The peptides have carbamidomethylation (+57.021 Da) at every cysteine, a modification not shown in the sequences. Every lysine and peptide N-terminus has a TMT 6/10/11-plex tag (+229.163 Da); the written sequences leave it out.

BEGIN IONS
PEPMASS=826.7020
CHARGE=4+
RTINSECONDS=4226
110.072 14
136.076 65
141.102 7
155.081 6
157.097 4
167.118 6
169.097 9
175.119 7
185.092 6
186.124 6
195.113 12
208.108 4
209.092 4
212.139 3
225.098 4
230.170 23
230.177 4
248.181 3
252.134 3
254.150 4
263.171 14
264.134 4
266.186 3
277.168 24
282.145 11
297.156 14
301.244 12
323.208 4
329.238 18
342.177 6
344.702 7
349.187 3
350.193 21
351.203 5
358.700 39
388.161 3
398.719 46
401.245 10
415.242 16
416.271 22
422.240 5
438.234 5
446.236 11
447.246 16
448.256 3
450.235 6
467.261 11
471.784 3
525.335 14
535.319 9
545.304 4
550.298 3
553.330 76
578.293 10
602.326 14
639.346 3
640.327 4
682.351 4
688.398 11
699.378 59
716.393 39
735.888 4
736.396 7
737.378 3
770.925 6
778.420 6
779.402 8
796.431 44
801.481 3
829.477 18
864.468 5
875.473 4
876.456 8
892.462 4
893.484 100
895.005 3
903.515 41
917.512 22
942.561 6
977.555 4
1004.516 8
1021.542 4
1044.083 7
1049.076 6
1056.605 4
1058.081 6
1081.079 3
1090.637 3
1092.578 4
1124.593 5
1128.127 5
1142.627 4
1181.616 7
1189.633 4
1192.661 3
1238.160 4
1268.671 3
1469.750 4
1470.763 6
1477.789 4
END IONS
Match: VSHYIINSSGPRPPVPPSPAQPPPGVSPSR
Match probability: 99%
Monoisotopic mass: 3302.7727 Da
Error: +1.9 ppm
Bonds covered: 20 of 29
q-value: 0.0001
From protein: Adapter molecule crk (CRK, P46108)
Protein positions: 57-86
Organism: Homo sapiens
Neutral mass: 3302.779 Da
Peak identities:
m/z 110.072: imm H
m/z 136.076: imm Y
m/z 141.102: internal PA-CO
m/z 155.081: internal GP
m/z 157.097: internal GV
m/z 167.118: internal PP-CO
m/z 169.097: internal PA
m/z 175.119: y1
m/z 185.092: internal PS
m/z 195.113: internal PP
m/z 225.098: internal SH
m/z 230.170: cleaved tag
m/z 252.134: internal PPG
m/z 254.150: internal PGV
m/z 264.134: internal PPS-H2O
m/z 277.168: b3++
m/z 282.145: internal PPS
m/z 297.156: internal PAQ
m/z 301.244: a1
m/z 329.238: b1
m/z 342.177: y3-NH3
m/z 349.187: internal PPPG
m/z 350.193: y7++
m/z 351.203: internal PPGV
m/z 358.700: b4++
m/z 388.161: internal SHY
m/z 398.719: y8++
m/z 415.242: b5++
m/z 416.271: b2
m/z 438.234: internal PPGVS
m/z 446.236: y4
m/z 447.246: y9++
m/z 448.256: internal PPPGV
m/z 450.235: internal PPSPA
m/z 471.784: b6++
m/z 525.335: a3
m/z 535.319: b3-H2O
m/z 545.304: y5
m/z 553.330: b3
m/z 578.293: internal PPSPAQ
m/z 602.326: y6
m/z 682.351: y7-NH3
m/z 688.398: a4
m/z 699.378: y7
m/z 716.393: b4
m/z 735.888: y15++
m/z 736.396: y15++ M+1
m/z 770.925: b12++
m/z 778.420: y8-H2O
m/z 779.402: y8-NH3
m/z 796.431: y8
m/z 801.481: a5
m/z 829.477: b5
m/z 875.473: y9-H2O
m/z 876.456: y9-NH3
m/z 893.484: y9
m/z 917.512: b15++
m/z 942.561: b6
m/z 1004.516: y10-NH3
m/z 1021.542: y10
m/z 1049.076: b18-H2O++
m/z 1056.605: b7
m/z 1058.081: b18++
m/z 1081.079: y22++
m/z 1092.578: y11
m/z 1124.593: y23++
m/z 1181.616: y24++
m/z 1189.633: y12
m/z 1238.160: y25++
m/z 1470.763: y15

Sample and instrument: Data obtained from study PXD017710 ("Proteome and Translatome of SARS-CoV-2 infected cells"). The sample was taken from Homo sapiens. Experimental condition: run type: fraction series; material: cells; fraction: 8. The digestion used trypsin. These are HCD spectra acquired on Q Exactive HF.